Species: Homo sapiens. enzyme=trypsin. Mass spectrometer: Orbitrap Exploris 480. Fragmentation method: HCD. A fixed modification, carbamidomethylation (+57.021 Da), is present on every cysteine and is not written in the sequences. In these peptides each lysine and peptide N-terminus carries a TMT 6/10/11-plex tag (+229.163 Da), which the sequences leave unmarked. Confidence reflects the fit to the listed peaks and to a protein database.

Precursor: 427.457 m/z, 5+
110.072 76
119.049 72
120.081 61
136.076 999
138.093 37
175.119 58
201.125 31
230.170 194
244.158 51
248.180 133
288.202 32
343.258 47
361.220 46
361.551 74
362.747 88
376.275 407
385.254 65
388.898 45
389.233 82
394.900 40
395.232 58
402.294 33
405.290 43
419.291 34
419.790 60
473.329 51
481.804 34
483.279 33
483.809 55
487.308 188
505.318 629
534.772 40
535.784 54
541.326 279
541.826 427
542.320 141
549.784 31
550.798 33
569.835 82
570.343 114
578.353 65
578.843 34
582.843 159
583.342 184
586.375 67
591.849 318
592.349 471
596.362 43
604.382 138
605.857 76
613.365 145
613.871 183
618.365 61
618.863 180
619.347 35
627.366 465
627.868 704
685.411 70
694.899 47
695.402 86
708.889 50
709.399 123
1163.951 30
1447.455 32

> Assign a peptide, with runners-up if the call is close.
KHLEDTAYLVEK (confidence 99%)

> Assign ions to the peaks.
110.072 → imm H
136.076 → imm Y
230.170 → intact tag
244.158 → y2-H2O^2
361.220 → b5^3
362.747 → b2^2
376.275 → y1
394.900 → b6^3
395.232 → b6^3 13C
419.291 → b3^2
483.809 → b4^2
487.308 → y2-H2O
505.318 → y2
541.326 → b5^2
582.843 → b6-H2O^2
583.342 → b6-NH3^2
586.375 → y3-H2O
591.849 → b6^2
604.382 → y3
618.365 → b7-H2O^2
618.863 → b7-NH3^2
627.366 → b7^2
627.868 → b7^2 13C
708.889 → b8^2

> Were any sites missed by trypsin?
missed=1; after K1.

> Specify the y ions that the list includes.
y1, y2 and y3.

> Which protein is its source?
Clusterin-like protein 1 (CLUL1, Q15846), residues 366 to 377.

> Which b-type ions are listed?
b2, b3, b4, b5, b6, b7 and b8.